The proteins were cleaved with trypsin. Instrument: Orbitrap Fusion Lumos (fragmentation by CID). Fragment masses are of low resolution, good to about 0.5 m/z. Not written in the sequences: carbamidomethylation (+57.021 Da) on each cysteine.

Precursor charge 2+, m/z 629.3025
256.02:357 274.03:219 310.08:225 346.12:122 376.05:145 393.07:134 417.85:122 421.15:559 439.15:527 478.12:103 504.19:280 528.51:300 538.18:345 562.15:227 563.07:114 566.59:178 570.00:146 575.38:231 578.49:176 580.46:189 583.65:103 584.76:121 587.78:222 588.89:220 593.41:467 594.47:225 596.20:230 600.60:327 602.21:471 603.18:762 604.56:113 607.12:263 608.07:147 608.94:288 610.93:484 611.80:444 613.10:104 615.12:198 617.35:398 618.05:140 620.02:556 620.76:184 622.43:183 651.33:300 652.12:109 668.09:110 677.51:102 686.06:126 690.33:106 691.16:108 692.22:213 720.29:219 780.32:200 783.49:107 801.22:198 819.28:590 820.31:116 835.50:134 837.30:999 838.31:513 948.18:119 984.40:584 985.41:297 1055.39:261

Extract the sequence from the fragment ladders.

The neutral mass of the precursor (m/z 629.3025, 2+) is 1256.590 Da.

y-ion series, C-terminus onward, starting at 19.018 (water plus a proton):
y2 310.08: +291.06 = a gap, perhaps C(+57.02) + M, or K/Q + Y
y3 439.15: +129.07 = E
y4 538.18: +99.03 = V
y5 651.33: +113.15 = L/I
y6 780.32: +128.99 = E
y7 837.30: +56.98 = G
y8 984.40: +147.10 = F
y9 1055.39: +70.99 = A
MH+ - last y ion: 202.21 = a gap, perhaps A + M, or D + S, or T + T

The b series is read from the N-terminus and starts from a proton (1.007):
b(n) 274.03: +273.02 = a gap, perhaps C(+57.02) + L/I, or S + W
b(n) 421.15: +147.12 = F
b(n) 478.12: +56.97 = G
b(n) 607.12: +129.00 = E
b(n) 720.29: +113.17 = L/I
b(n) 819.28: +98.99 = V
The whole peptide (MH+ - H2O) lies 420.31 above the last b ion, matching an unread stretch

These singly charged ions give only part of the sequence: <gap 202.21>AFGELVE<gap 291.06>. L stands for leucine or isoleucine, which have the same mass.

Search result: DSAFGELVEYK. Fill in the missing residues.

DS weighs 202.059, for the gap of 202.21.
YK weighs 291.158, for the gap of 291.06.
Its calculated mass is 1256.592 Da, and the precursor gives 1256.590.

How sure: very strong, 99%
Labelled peaks: {"y2": 310.08, "y3": 439.15, "y4": 538.18, "y5": 651.33, "y6": 780.32, "y7": 837.30, "y8": 984.40, "y9": 1055.39, "y9 2+": 528.51, "b3": 274.03, "b4": 421.15, "b5": 478.12, "b6": 607.12, "b7": 720.29, "b8": 819.28, "b3-H2O": 256.02, "b8-H2O": 801.22, "a4": 393.07, "a7": 692.22, "parent-H2O 2+": 620.02, "y7 13C": 838.31, "y8 13C": 985.41}